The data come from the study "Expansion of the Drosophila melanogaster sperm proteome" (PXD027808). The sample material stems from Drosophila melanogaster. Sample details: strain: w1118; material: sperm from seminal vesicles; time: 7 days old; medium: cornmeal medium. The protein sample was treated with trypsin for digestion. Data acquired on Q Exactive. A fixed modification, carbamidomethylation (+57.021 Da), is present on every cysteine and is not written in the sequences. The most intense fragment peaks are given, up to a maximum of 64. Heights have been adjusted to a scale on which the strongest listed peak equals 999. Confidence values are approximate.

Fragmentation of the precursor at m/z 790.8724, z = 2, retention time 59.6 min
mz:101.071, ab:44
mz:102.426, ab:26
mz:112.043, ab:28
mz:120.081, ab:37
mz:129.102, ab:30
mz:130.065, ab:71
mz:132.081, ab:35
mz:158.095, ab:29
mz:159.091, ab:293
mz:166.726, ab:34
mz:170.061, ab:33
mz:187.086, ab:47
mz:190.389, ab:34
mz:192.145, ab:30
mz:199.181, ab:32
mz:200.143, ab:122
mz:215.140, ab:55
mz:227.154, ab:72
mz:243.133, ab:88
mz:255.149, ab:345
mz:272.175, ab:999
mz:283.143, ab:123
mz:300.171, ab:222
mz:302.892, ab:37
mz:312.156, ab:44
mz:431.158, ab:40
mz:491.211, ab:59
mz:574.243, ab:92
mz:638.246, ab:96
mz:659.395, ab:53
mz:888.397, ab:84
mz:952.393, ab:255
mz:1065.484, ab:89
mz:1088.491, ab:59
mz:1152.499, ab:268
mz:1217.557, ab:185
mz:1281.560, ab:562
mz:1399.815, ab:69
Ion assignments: 491.211 [y4], 638.246 [y5 +M(ox)], 952.393 [y8 +NTV], 1065.484 [y9 +L], 1152.499 [y10 +S], 1281.560 [y11 +E], 300.171 [b2 +WI], 129.102 [y1-H2O], 574.243 [y5-CH4SO], 1217.557 [y11-CH4SO], 272.175 [a2], 215.140 [int. IE-CO], 243.133 [int. IE], 159.091 [immonium W]
First choice: WIESLNTVM(ox)DDNK
Probability correct: 0.99
Formula: C67H105N17O25S
Explained intensity: 68%
Backbone bonds with an ion: 6 of 12
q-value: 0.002
Stretches of unproven order: W1-I2, N6-V8, D10-K13